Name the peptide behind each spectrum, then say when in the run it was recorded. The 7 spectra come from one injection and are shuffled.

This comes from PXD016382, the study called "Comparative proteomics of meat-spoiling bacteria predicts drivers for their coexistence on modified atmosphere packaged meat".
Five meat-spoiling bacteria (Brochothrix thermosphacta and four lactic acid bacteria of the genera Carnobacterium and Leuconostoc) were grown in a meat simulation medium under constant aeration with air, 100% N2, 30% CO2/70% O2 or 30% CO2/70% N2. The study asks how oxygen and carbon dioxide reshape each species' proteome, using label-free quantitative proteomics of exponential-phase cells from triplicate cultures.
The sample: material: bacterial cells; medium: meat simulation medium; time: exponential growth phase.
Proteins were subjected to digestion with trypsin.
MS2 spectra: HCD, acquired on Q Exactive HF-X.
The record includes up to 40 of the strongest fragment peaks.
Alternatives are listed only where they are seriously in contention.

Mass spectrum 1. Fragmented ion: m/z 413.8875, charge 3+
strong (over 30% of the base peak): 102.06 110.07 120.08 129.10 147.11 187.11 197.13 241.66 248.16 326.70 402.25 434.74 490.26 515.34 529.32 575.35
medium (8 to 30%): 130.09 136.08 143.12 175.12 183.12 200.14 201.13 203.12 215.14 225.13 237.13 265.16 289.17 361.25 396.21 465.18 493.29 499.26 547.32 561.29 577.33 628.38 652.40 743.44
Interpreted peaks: y1 +R at 175.12, y2 +N at 289.17, y3 +I at 402.25, y4 +L at 515.34, y5 +H at 652.40, y5^2 at 326.70, y7^2 +SE at 434.74, y8^2 +E at 499.26, y8-H2O^2 at 490.26, b2-H2O at 225.13, a1 at 102.06, a2 at 215.14, imm(H) at 110.07
Candidate: ELESEHLINR
Estimated confidence: 99%
Retention time: 34.5 min

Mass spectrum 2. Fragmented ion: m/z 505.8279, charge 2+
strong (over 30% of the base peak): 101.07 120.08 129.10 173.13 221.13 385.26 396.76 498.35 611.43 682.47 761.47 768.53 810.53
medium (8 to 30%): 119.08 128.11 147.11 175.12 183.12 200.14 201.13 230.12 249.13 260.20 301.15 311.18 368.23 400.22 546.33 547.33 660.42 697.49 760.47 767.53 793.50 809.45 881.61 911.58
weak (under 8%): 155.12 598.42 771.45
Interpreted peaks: y1 +R at 175.12, y3 +PI at 385.26, y4 +L at 498.35, y5 +I at 611.43, y6 +A at 682.47, y7 +Q at 810.53, y8 +T at 911.58, b2 +VT at 201.13, b4 +QA at 400.22, y3-NH3 at 368.23, y7-NH3 at 793.50, b2-H2O at 183.12, b3-H2O at 311.18, a2 at 173.13, TQ internal at 230.12, TQA internal at 301.15, imm(Q) at 101.07
Candidate: VTQAILPIR
Estimated confidence: 99%
Retention time: 46.6 min

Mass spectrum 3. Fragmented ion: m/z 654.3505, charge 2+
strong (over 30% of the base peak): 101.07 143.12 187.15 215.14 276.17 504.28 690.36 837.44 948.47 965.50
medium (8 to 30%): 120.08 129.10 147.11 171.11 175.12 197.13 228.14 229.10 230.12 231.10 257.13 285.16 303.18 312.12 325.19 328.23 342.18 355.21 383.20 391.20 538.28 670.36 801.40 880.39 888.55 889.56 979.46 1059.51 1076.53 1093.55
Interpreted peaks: y1 +R at 175.12, y2 +T at 276.17, y3 +D at 391.20, y4 +L at 504.28, y5 +W at 690.36, y6 +F at 837.44, y7 +Q at 965.50, y8 +Q at 1093.55, b2 +LT at 215.14, y7-NH3 at 948.47, y8-NH3 at 1076.53, y8-H2O^2 at 538.28, b2-H2O at 197.13, b3-H2O at 325.19, a2 at 187.15, TQ internal at 230.12, QQ internal at 257.13, imm(Q) at 101.07, imm(F) at 120.08
Candidate: LTQQFWLDTR
Estimated confidence: 99%
Retention time: 51.1 min

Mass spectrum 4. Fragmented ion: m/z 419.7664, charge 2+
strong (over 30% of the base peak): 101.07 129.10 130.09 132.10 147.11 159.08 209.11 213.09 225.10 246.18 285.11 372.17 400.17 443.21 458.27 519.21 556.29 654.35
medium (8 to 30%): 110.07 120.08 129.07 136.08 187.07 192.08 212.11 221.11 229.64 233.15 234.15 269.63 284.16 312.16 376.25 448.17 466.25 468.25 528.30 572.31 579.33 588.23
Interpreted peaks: y1 +K at 147.11, y6^2 at 376.25, b2 +SH at 225.10, b4 +QL at 466.25, b5 +L at 579.33, y1-H2O at 129.10, y1-NH3 at 130.09, imm(Q) at 101.07, imm(H) at 110.07
Candidate: SHQLLLK
Estimated confidence: 99%
Retention time: 31.7 min

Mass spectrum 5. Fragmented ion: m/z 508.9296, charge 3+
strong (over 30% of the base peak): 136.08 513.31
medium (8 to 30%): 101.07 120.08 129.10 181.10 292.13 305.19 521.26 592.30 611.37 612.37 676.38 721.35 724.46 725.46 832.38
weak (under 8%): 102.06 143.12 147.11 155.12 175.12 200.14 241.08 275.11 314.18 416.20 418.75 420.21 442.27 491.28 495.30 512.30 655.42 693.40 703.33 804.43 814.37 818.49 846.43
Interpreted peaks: y1 +K at 147.11, y3 +GT at 305.19, y4 +D at 420.21, y5 +T at 521.26, y6 +A at 592.30, y7 +E at 721.35, b2 +KA at 200.14, b4 +LE at 442.27, b5 +A at 513.31, b6 +Y at 676.38, b7 +Q at 804.43, y1-H2O at 129.10, y7-H2O at 703.33, y8-NH3 at 832.38, y8-H2O^2 at 416.20, b5-H2O at 495.30, YQ internal at 292.13, ALE internal at 314.18, imm(Q) at 101.07, imm(E) at 102.06, imm(Y) at 136.08
Candidate: KALEAYQEATDGTK
Estimated confidence: 99%
Retention time: 30.9 min

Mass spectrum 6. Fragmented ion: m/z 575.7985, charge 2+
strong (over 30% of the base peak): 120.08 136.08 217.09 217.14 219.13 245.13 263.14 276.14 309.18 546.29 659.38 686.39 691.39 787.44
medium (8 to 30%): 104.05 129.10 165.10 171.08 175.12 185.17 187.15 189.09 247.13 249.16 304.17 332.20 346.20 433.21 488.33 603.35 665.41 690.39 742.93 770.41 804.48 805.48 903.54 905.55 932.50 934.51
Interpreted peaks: y1 +R at 175.12, y2 +E at 304.17, y3 +E at 433.21, y4 +L at 546.29, y5 +I at 659.38, y6 +Q at 787.44, y7 +F at 934.51, b2 +TD at 217.09, y6-NH3 at 770.41, a2 at 189.09, imm(F) at 120.08
Candidate: TDFQILEER
Estimated confidence: 99%
Retention time: 47.4 min

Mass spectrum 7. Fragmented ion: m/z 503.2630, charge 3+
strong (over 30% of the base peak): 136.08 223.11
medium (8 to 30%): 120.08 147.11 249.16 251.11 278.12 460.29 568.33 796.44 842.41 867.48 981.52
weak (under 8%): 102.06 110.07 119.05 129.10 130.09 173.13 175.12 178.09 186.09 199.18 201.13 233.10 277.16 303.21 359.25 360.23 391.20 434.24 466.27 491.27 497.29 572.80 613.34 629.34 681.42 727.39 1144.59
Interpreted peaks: y1 +K at 147.11, y3 +NV at 360.23, y4 +H at 497.29, y5 +A at 568.33, y6 +I at 681.42, y7 +D at 796.44, y8 +A at 867.48, y8^2 at 434.24, y9 +N at 981.52, y9^2 at 491.27, y10 +Y at 1144.59, y10^2 at 572.80, y11^2 +I at 629.34, b2 +SY at 251.11, y1-H2O at 129.10, y1-NH3 at 130.09, b2-H2O at 233.10, a2 at 223.11, NA internal at 186.09, YI-CO internal at 249.16, YI internal at 277.16, YN internal at 278.12, IYN internal at 391.20, imm(H) at 110.07, imm(Y) at 136.08
Candidate: SYIYNADIAHNVK
Estimated confidence: 99%
Retention time: 39.1 min